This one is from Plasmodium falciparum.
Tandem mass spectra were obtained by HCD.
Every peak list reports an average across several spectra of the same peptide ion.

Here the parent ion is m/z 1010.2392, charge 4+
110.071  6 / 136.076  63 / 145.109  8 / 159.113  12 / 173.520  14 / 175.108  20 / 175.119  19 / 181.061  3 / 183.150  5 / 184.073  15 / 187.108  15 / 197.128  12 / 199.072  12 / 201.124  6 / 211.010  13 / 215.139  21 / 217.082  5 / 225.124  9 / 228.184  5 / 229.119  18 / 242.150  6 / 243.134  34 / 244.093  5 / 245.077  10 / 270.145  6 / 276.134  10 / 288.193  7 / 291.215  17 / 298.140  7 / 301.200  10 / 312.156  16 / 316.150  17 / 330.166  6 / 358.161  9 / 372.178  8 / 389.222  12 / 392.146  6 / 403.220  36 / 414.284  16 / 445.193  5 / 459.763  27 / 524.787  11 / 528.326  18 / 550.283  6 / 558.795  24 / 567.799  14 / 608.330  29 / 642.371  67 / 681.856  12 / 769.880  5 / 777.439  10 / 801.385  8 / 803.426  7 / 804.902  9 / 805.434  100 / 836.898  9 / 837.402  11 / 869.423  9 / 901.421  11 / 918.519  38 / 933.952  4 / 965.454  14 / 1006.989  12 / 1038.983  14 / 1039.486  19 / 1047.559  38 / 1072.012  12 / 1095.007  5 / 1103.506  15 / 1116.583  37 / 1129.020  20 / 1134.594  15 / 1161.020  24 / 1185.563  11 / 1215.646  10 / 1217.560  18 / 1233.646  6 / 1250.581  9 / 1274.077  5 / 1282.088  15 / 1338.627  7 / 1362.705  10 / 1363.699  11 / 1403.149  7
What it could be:
1) (+144.10)-GVINNYLESVELEIDEFQEAM(+15.99)NEYK(+144.10)IDQMNR, probability 70%
2) (+144.10)-GVINNYLESVELEIDEFQEAMNEYK(+144.10)IDQM(+15.99)NR, probability 30%
Explained peaks, assuming the first:
136.076,immonium Y
145.109,whole tag
159.113,int(SV-CO)
175.119,y1
187.108,int(SV)
199.072,int(ES-H2O)
201.124,int(VE-CO)
215.139,int(LE-CO)
217.082,int(ES)
225.124,int(LE-H2O)
229.119,int(VE)
243.134,int(LE)
244.093,int(NE)
245.077,int(DE)
276.134,int(FQ)
298.140,int(ESV-H2O)
301.200,b2
312.156,int(LES-H2O)
316.150,int(ESV)
330.166,int(LES)
358.161,int(EID)
372.178,int(ELE)
392.146,int(DEF)
414.284,b3
445.193,int(ESVE)
524.787,y7++
528.326,b4
642.371,b5
777.439,a6
801.385,y11++
804.902,y12-CH4SO++
805.434,b6
836.898,y12++
837.402,y12++ isotope
869.423,y13-CH4SO++
901.421,y13++
918.519,b7
965.454,y14++
1006.989,y15-CH4SO++
1038.983,y15++
1039.486,y15++ isotope
1047.559,b8
1103.506,y16++
1116.583,b9-H2O
1129.020,y17-CH4SO++
1134.594,b9
1161.020,y17++
1185.563,y18-CH4SO++
1215.646,b10-H2O
1217.560,y18++
1282.088,y19++
1338.627,y20++
1362.705,b11
1363.699,b11 isotope
1403.149,y21++